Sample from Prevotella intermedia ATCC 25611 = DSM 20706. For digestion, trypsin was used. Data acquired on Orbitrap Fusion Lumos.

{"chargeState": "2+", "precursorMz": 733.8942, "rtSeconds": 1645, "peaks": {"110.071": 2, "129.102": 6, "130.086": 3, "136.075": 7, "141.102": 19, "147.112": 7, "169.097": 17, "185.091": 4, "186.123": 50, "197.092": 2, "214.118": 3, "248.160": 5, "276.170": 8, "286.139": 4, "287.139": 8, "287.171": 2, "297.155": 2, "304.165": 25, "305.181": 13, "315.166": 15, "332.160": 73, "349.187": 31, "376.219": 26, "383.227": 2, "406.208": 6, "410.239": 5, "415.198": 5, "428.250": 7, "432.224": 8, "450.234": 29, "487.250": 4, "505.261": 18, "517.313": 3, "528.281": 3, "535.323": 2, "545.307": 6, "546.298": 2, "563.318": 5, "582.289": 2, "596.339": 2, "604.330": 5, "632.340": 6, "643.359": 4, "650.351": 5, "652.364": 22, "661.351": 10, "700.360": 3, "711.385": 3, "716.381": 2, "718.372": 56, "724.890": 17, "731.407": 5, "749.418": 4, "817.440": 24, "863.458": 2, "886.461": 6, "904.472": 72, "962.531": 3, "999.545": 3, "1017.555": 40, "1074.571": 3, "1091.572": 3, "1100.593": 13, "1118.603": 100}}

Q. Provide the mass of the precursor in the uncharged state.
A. Mass (neutral) 1465.774 Da, computed as (m/z − 1.00728) × 2.

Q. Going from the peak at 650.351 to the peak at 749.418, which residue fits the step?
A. The separation is 99.067, consistent with valine (V) at residue mass 99.068.

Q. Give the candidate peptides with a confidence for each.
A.
#1 YK(cam)TISVGGVEAGTK - 0.90

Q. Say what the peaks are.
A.
129.10	y_1-H2O
130.09	y_1-NH3
136.08	immonium Y
147.11	y_1
214.12	int(VGG)
248.16	y_2
286.14	int(GVE)
287.17	y_3-H2O
305.18	y_3
332.16	b_2-NH3
349.19	b_2
376.22	y_4
432.22	b_3-H2O
450.23	b_3
487.25	y_5-H2O
505.26	y_5
535.32	a_4
545.31	b_4-H2O
563.32	b_4
604.33	y_6
632.34	b_5-H2O
643.36	y_13-H2O 2+
650.35	b_5
652.36	y_13 2+
661.35	y_7
700.36	y_8-H2O
718.37	y_8
724.89	parent-H2O 2+
731.41	b_6-H2O
749.42	b_6
817.44	y_9
863.46	b_8
886.46	y_10-H2O
904.47	y_10
962.53	b_9
999.55	y_11-H2O
1017.56	y_11
1091.57	b_10
1100.59	y_12-H2O
1118.60	y_12

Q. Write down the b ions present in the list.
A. b2, b3, b4, b5, b6, b8, b9 and b10.

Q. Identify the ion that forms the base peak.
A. m/z 1118.603 = y_12; the last 12 residues (TISVGGVEAGTK), charge 1+.